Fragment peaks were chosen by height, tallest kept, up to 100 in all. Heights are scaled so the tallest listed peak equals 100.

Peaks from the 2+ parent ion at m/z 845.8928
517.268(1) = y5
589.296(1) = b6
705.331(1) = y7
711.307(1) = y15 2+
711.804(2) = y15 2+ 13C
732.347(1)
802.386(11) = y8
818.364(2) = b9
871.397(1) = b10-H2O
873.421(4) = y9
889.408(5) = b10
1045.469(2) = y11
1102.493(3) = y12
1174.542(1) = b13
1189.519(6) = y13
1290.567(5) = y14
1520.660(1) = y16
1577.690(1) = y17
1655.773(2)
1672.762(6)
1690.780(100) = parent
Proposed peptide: IGVMTSGGDAPGMN(deam)GAVR, probability 0.90
Modifications: deamidation on N14; Elemental formula: C68H115N21O25S2; Precursor mass error: -6.1 ppm; Share of listed intensity explained: 95%; Backbone bonds with an ion: 11 of 17; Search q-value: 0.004; Source protein: ATP-dependent 6-phosphofructokinase (PDIGIT_LOCUS13410, A0A9W4XTN0); Position in protein: 17-34; Order not fixed by the main ion series: G8-D9, G12-M13, N14-R18

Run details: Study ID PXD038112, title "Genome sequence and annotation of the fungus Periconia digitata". This sample is of Periconia digitata origin. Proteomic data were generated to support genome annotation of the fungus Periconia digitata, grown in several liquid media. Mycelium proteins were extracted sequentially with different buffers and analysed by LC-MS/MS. Mycelium ground in liquid nitrogen, sequential Tris/NaCl/urea/guanidine extraction, reduction, alkylation, trypsin digestion, C18 cleanup; nanoUHPLC timsTOF Pro PASEF DDA, Aurora C18 column, 57 min gradient. Experimental condition: strain: Y3 (CNCM I-4278); material: mycelium. Protease: trypsin. Acquired on timsTOF Pro.